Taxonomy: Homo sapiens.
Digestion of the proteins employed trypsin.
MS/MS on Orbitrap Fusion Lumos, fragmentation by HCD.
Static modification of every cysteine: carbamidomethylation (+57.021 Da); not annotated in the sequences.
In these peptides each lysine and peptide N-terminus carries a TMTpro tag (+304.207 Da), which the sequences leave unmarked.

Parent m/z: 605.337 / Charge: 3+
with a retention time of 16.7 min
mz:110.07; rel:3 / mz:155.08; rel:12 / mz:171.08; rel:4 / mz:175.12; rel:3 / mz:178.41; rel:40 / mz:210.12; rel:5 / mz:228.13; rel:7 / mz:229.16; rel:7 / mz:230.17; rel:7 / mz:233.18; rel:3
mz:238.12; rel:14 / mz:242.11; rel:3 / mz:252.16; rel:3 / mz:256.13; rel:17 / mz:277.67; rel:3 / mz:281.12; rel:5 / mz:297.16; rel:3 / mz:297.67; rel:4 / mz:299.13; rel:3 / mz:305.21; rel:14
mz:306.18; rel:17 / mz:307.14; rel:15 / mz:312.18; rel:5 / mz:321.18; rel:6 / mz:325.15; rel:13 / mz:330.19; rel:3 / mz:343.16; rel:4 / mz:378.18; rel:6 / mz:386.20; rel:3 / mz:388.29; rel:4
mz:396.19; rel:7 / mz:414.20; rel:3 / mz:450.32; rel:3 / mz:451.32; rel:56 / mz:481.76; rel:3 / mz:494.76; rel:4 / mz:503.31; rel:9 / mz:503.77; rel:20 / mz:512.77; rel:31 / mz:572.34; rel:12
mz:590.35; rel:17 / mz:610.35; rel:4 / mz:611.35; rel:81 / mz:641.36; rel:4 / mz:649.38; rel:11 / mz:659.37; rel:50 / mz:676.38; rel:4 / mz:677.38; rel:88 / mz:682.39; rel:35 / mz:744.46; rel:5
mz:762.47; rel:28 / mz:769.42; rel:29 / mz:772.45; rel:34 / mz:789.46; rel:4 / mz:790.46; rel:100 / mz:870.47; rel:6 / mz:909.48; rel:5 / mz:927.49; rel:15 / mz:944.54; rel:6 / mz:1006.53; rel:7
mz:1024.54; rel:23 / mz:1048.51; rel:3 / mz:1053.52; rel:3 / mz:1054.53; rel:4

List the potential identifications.
PTSSLPGTSACK
Confidence in the match: 0.99
Also possible: none

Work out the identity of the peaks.
int. PG 155.08; int. PGT-H2O 238.12; int. PGT 256.13; y2-NH3^2+ 297.67; intact tag 305.21; y2^2+ 306.18; int. PGTS 343.16; int. PGTSA 414.20; y1 451.32; b2 503.31; y7-H2O^2+ 503.77; y7^2+ 512.77; b3-H2O 572.34; b3 590.35; y2 611.35; a4 649.38; b4-H2O 659.37; b4 677.38; y3 682.39; a5 762.47; y4 769.42; b5-H2O 772.45; b5 790.46; y5 870.47; y6-H2O 909.48; y6 927.49; b7 944.54; y7-H2O 1006.53; y7 1024.54

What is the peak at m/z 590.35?
Assignment for m/z 590.35: b3, i.e. the first 3 residues (PTS), charge 1+.

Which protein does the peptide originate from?
Kinesin-like protein KIF18B (KIF18B, Q86Y91), residues 772 to 783.